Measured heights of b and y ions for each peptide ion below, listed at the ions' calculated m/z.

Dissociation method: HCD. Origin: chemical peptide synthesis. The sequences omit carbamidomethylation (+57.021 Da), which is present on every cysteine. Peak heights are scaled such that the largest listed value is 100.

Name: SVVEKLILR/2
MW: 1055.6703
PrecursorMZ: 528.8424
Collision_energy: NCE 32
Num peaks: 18
175.119 16 y1
187.108 79 b2
286.176 22 b3
288.203 10 y2
321.737 13 y5++
386.258 10 y6++
401.287 21 y3
415.219 7 b4
435.792 100 y7++
485.326 13 y8++
514.371 51 y4
543.314 2 b5
642.466 55 y5
656.398 6 b6
769.482 2 b7
771.509 76 y6
870.577 76 y7
882.566 1 b8

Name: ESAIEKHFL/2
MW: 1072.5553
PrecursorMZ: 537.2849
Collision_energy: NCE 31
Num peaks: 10
132.102 28 y1
217.082 30 b2
279.170 64 y2
393.729 38 y6++
416.229 100 y3
471.738 98 b8++
472.764 29 y8++
544.324 38 y4
673.367 84 y5
786.451 58 y6

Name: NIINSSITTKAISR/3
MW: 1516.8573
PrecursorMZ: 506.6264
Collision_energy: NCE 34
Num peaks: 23
175.119 42 y1
228.134 85 b2
262.151 12 y2
287.687 2 y5++
338.211 4 y6++
341.218 8 b3
375.235 13 y3
388.735 12 y7++
445.277 12 y8++
446.272 35 y4
455.261 2 b4
488.793 20 y9++
532.309 53 y10++
574.367 21 y5
589.330 100 y11++
628.864 2 b12++
645.872 93 y12++
675.415 31 y6
776.462 76 y7
889.547 22 y8
976.579 20 y9
1063.611 29 y10
1177.654 6 y11

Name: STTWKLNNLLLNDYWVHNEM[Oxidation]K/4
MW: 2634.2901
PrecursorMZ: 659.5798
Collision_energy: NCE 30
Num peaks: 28
147.113 21 y1
189.087 32 b2
294.148 22 y2
337.650 6 y5++
423.191 5 y3
473.243 15 b8++
480.224 6 y7++
529.785 6 b9++
537.234 27 y4
561.755 18 y8++
604.309 6 b5
619.269 20 y9++
674.293 66 y5
676.290 68 y10++
720.702 4 y17+++
732.832 100 y11++
773.361 38 y6
789.375 65 y12++
816.411 7 y19+++
831.436 7 b7
845.917 7 y13++
945.479 54 b8
959.440 29 y7
1016.501 5 y16++
1058.563 21 b9
1080.549 5 y17++
1122.504 14 y8
1351.574 15 y10

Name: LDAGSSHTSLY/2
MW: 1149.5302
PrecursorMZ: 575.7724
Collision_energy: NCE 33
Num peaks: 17
182.081 63 y1
229.118 100 b2
295.165 11 y2
300.155 9 b3
357.177 4 b4
385.177 2 b8++
428.693 3 b9++
620.304 12 y5
668.300 6 b7
707.336 7 y6
769.348 8 b8
794.368 8 y7
851.389 25 y8
856.380 32 b9
922.427 51 y9
969.464 10 b10
1037.453 37 y10

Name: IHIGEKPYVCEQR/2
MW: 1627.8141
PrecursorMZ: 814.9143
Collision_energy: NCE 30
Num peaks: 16
175.119 8 y1
251.150 100 b2
303.178 14 y2
364.234 46 b3
550.298 18 b5
592.251 7 y4
633.301 6 y10++
678.393 12 b6
689.843 46 y11++
691.319 7 y5
758.372 58 y12++
951.435 98 y7
1079.530 20 y8
1208.573 12 y9
1265.594 87 y10
1378.678 53 y11

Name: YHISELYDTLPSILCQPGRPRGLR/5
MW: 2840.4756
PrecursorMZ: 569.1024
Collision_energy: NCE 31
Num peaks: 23
175.119 2 y1
301.130 8 b2
414.214 6 b3
437.247 3 y11+++
454.780 2 y8++
474.942 3 y12+++
501.246 1 b4
503.953 10 y13+++
536.303 100 y14+++
573.998 5 y15+++
598.825 4 y10++
607.681 3 y16+++
630.288 7 b5
646.023 3 y17+++
655.367 7 y11++
700.377 2 y18+++
711.909 4 y12++
743.372 14 b6
755.425 11 y13++
803.952 12 y14++
906.436 3 b7
1021.463 2 b8
1122.510 3 b9

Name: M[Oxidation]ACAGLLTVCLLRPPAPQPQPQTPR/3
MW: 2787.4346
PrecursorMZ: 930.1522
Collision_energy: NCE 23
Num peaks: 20
219.080 29 b2
379.110 43 b3
450.148 14 b4
620.253 29 b6
657.352 57 y12++
733.337 29 b7
735.402 29 y13++
738.380 14 b13++
791.944 29 y14++
834.385 14 b8
928.502 57 y16++
978.036 29 y17++
1028.560 100 y18++
1085.102 71 y19++
1141.644 14 y20++
1170.154 57 y21++
1205.673 29 y22++
1285.688 14 y23++
1313.696 14 y12
1475.753 14 b13

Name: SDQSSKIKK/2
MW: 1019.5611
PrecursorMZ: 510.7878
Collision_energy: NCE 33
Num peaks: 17
147.113 81 y1
203.066 56 b2
275.208 48 y2
331.125 24 b3
388.292 21 y3
409.758 41 y7++
418.157 15 b4
467.272 32 y8++
505.189 9 b5
516.387 10 y4
603.419 26 y5
633.284 11 b6
690.451 100 y6
746.368 44 b7
818.509 37 y7
874.463 16 b8
933.536 9 y8

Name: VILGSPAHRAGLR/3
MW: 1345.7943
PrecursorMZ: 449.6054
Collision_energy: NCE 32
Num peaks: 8
175.119 7 y1
213.160 10 b2
416.262 1 y4
439.259 6 y8++
482.775 4 y9++
511.286 39 y10++
567.828 100 y11++
624.370 10 y12++

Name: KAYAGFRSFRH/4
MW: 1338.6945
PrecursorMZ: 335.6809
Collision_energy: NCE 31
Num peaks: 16
156.077 57 y1
200.139 6 b2
302.828 3 y7+++
312.178 3 y2
351.693 3 y5++
363.203 15 b3
397.719 2 b7++
425.228 10 y6++
434.240 2 b4
453.738 58 y7++
459.246 5 y3
489.257 100 y8++
514.769 2 b9++
546.278 10 y4
570.789 33 y9++
638.330 1 b6

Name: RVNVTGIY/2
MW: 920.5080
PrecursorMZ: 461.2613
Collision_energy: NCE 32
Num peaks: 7
182.081 54 y1
295.165 3 y2
370.220 7 b3
469.288 5 b4
570.336 8 b5
627.357 100 b6
740.441 35 b7

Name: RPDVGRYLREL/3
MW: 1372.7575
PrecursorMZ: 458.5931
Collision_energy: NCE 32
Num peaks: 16
132.102 8 y1
254.161 5 b2
341.193 10 b6++
347.200 2 y5++
369.188 60 b3
417.246 10 y3
422.725 3 b7++
453.761 2 y7++
468.257 6 b4
479.267 6 b8++
503.296 100 y8++
525.278 6 b5
530.330 10 y4
560.809 12 y9++
609.336 50 y10++
693.393 21 y5